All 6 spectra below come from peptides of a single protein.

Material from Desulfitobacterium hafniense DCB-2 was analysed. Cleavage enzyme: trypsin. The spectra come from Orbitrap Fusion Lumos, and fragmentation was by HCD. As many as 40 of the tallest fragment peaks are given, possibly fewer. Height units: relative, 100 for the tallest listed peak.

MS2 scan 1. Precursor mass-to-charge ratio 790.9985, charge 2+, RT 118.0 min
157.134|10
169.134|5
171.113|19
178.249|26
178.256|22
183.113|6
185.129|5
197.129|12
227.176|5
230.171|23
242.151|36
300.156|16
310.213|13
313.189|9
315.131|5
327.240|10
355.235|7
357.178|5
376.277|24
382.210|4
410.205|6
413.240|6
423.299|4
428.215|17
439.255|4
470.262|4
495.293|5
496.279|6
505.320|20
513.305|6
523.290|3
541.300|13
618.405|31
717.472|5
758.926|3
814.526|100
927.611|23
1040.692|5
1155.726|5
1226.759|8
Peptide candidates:
- IGAIADILPVLEK(+229.16) [99%]
Marked peaks: 814.53 (y5), 242.15 (b3), 618.41 (y3), 376.28 (y1), 230.17 (tag ion), 927.61 (y6), 505.32 (y2), 171.11 (b2), 300.16 (int. IAD), 310.21 (int. LPV), 541.30 (b6), 197.13 (int. PV), 327.24 (a4), 157.13 (int. AI-CO), 313.19 (int. GAIA), 1226.76 (y9), 355.24 (b4), 513.31 (a6), 413.24 (int. IADI), 1155.73 (y8), 169.13 (int. PV-CO), 717.47 (y4), 185.13 (int. AI), 1040.69 (y7), 227.18 (int. IL), 423.30 (int. ILPV), 439.26 (int. DILP), 523.29 (b6-H2O)

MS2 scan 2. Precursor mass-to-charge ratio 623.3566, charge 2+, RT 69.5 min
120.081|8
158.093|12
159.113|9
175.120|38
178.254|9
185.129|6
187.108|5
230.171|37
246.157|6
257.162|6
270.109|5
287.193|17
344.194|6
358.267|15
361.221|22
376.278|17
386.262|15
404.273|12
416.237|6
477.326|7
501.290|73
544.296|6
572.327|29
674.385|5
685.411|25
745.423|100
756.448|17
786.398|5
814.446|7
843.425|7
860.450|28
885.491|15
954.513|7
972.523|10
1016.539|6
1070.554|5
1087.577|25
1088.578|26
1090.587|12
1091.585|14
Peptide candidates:
- (+229.16)-GVN(+0.98)ALAESVR [99%]
Marked peaks: 745.42 (y7), 501.29 (b3), 175.12 (y1), 230.17 (tag ion), 572.33 (b4), 860.45 (y8), 685.41 (b5), 361.22 (y3), 756.45 (b6), 287.19 (b1), 885.49 (b7), 358.27 (a2), 386.26 (b2), 158.09 (y1-NH3), 972.52 (b8), 159.11 (int. SV-CO), 954.51 (b8-H2O), 843.43 (y8-NH3), 344.19 (y3-NH3), 257.16 (y2-NH3), 185.13 (int. AL), 674.39 (y6), 187.11 (int. SV)

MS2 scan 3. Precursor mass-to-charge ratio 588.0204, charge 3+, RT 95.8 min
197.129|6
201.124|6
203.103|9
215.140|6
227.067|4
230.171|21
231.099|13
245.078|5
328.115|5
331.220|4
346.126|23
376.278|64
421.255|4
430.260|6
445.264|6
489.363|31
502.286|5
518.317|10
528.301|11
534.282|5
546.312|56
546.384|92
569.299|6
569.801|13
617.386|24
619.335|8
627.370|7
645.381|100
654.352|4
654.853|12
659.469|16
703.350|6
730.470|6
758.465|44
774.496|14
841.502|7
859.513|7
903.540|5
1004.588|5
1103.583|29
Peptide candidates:
- (+229.16)-TGGTVITEDLGLK(+229.16) [99%]
Marked peaks: 645.38 (b5), 546.38 (y3), 376.28 (y1), 546.31 (b4), 758.47 (b6), 489.36 (y2), 1103.58 (b9), 617.39 (a5), 346.13 (int. TED), 230.17 (tag ion), 659.47 (y4), 774.50 (y5), 231.10 (int. TE), 528.30 (b4-H2O), 518.32 (a4), 203.10 (int. TE-CO), 841.50 (b7-H2O), 859.51 (b7), 627.37 (b5-H2O), 445.26 (b3), 201.12 (int. TV), 215.14 (int. IT), 197.13 (int. IT-H2O), 730.47 (a6), 1004.59 (y7), 245.08 (int. ED), 903.54 (y6), 328.12 (int. TED-H2O), 331.22 (b1), 227.07 (int. ED-H2O)

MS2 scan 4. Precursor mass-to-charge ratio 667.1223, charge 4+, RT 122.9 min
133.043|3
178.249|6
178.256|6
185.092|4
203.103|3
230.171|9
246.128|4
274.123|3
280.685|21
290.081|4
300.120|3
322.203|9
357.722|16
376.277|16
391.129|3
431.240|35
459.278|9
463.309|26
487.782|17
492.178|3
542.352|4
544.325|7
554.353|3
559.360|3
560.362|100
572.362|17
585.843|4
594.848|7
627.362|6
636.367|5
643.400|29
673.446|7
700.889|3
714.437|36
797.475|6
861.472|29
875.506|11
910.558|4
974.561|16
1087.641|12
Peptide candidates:
- (+229.16)-AASIAAM(+15.99)LLTTEC(+57.02)LVSDIPSK(+229.16) [98%]
Marked peaks: 560.36 (y3), 714.44 (b6), 861.47 (b7), 643.40 (b5), 463.31 (y2), 280.69 (y3^2), 572.36 (b4), 974.56 (b8), 376.28 (y1), 1087.64 (b9), 875.51 (y6), 230.17 (tag ion), 459.28 (b3), 673.45 (y4), 797.48 (b7-CH4SO), 246.13 (int. C(+57.02)L-CO), 542.35 (y3-H2O), 910.56 (b8-CH4SO), 290.08 (int. EC(+57.02)), 185.09 (int. PS), 274.12 (int. C(+57.02)L), 133.04 (immonium C(cam)), 391.13 (int. TEC(+57.02)), 203.10 (int. TT), 492.18 (int. TTEC(+57.02)), 554.35 (b4-H2O)

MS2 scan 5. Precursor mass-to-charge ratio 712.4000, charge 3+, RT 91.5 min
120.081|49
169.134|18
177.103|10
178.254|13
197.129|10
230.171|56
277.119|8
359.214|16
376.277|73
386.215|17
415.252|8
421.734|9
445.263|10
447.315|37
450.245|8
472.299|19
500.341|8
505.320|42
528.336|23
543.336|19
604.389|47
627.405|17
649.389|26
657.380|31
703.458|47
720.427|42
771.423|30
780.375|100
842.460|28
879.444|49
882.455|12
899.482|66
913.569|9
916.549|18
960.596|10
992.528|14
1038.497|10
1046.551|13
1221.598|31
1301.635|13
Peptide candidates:
- (+229.16)-Q(+0.98)IANNAGFEGSIVVEK(+229.16) [99%]
Marked peaks: 376.28 (y1), 899.48 (b7), 230.17 (tag ion), 120.08 (immonium F), 703.46 (y4), 604.39 (y3), 505.32 (y2), 657.38 (b4), 771.42 (b5), 842.46 (b6), 472.30 (b2), 543.34 (b3), 359.21 (b1), 1046.55 (b8), 1301.64 (b11-H2O), 882.46 (b7-NH3), 960.60 (y7), 277.12 (int. FE)

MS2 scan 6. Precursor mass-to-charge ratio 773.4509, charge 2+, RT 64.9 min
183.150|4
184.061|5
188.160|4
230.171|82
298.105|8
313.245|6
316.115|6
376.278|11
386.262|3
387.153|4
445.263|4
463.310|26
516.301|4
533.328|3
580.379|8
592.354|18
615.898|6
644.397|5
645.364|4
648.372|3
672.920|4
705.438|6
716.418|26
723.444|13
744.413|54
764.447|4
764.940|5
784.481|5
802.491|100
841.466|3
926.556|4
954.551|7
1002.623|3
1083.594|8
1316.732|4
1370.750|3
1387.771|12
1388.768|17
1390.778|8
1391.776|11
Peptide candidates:
- (+229.16)-TNAK(+100.02)PIESK(+229.16) [90%]
Marked peaks: 802.49 (y5), 230.17 (tag ion), 744.41 (b4), 716.42 (a4), 463.31 (y2), 592.35 (y3), 376.28 (y1), 1083.59 (b7), 954.55 (b6), 705.44 (y4), 764.94 (precursor-NH3^2), 784.48 (y5-H2O), 926.56 (a6), 764.45 (precursor-H2O^2), 516.30 (b3), 445.26 (b2), 841.47 (b5)

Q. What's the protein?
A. Chaperonin GroEL (groEL, B8FNT7).

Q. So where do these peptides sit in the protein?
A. GVNALAESVR (18-27), TNAKPIESK (132-140), IGAIADILPVLEK (225-237), TGGTVITEDLGLK (294-306), QIANNAGFEGSIVVEK (450-465), AASIAAMLLTTECLVSDIPSK (504-524).

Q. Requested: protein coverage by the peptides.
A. Covered: 82 of 544 residues = 15%.